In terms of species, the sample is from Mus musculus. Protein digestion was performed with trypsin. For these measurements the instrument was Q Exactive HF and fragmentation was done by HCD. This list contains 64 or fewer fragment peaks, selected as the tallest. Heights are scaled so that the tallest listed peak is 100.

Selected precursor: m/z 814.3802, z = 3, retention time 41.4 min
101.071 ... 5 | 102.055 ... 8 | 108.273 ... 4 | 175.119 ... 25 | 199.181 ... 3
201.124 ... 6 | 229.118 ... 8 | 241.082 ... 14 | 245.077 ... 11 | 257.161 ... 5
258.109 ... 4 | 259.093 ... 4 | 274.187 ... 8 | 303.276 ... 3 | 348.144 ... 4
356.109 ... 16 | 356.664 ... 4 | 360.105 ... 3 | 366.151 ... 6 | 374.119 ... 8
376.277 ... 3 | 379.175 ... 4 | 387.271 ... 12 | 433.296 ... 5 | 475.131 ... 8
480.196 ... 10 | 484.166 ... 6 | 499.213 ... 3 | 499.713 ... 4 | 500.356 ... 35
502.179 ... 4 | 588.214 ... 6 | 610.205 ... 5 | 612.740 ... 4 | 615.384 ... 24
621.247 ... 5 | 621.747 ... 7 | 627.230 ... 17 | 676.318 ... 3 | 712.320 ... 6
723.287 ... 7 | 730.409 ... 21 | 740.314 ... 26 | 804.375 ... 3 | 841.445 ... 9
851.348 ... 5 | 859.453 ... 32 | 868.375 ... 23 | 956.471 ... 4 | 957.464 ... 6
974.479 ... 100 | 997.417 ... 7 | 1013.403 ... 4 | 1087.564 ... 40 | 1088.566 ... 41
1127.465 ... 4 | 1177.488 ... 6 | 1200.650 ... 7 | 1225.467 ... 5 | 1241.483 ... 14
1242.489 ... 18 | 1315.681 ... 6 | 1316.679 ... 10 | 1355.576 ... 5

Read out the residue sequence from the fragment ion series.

Since the precursor at m/z 814.3802 has charge 3+, its neutral mass is 2440.119 Da.

y ladder, starting at 19.018 for water plus a proton, read from the C-terminus:
y1 175.119: +156.101 = R
y2 274.187: +99.068 = V
y3 387.271: +113.084 = L/I
y4 500.356: +113.085 = L/I
y5 615.384: +115.028 = D
y6 730.409: +115.025 = D
y7 859.453: +129.044 = E
y8 974.479: +115.026 = D
y9 1087.564: +113.085 = L/I
y10 1200.650: +113.086 = L/I
y11 1315.681: +115.031 = D
Final y -> MH+: 1125.45 = a gap (residues unknown)

b series, reading in from the N-terminus, initial value a proton (1.007):
b ion 366.151: +365.144 = a gap (residues unknown)
b ion 480.196: +114.045 = N
b ion 627.230: +147.034 = M(+15.99)
b ion 740.314: +113.084 = L/I
b ion 868.375: +128.061 = Q
b ion 997.417: +129.042 = E
b ion 1241.483: +244.066 = maybe D + E; order not shown

b 997.417 plus y 1315.681 differs from the neutral mass plus two protons by 129.04 = E

That gives [365.144]NM(ox)LQEEDLLDEDDLLVR; these steps do not settle the rest. Read L as L or I.

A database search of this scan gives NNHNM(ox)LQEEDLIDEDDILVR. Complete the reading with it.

365.144 = NNH (calculated 365.145)
Peptide mass: 2440.118 Da (calculated).

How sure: 99%
Ions assigned:
175.119	y1
274.187	y2
387.271	y3
500.356	y4
615.384	y5
730.409	y6
859.453	y7
974.479	y8
1087.564	y9
1200.650	y10
1315.681	y11
366.151	b3
480.196	b4
627.230	b5
740.314	b6
868.375	b7
997.417	b8
499.213	b8^2
1241.483	b10
621.247	b10^2
257.161	y2-NH3
841.445	y7-H2O
956.471	y8-H2O
348.144	b3-H2O
610.205	b5-NH3
676.318	b6-CH4SO
723.287	b6-NH3
804.375	b7-CH4SO
851.348	b7-NH3
1177.488	b10-CH4SO
612.740	b10-NH3^2
712.320	a6
201.124	internal-DL-CO
229.118	internal-DL
241.082	internal-EE-H2O
245.077	internal-ED
258.109	internal-QE
259.093	internal-EE
356.109	internal-EED-H2O
360.105	internal-DED
374.119	internal-EED
475.131	internal-DEDD
502.179	internal-QEED
101.071	Q immonium
102.055	E immonium
499.713	b8^2 M+1
621.747	b10^2 M+1
1088.566	y9 M+1
1242.489	b10 M+1
1316.679	y11 M+1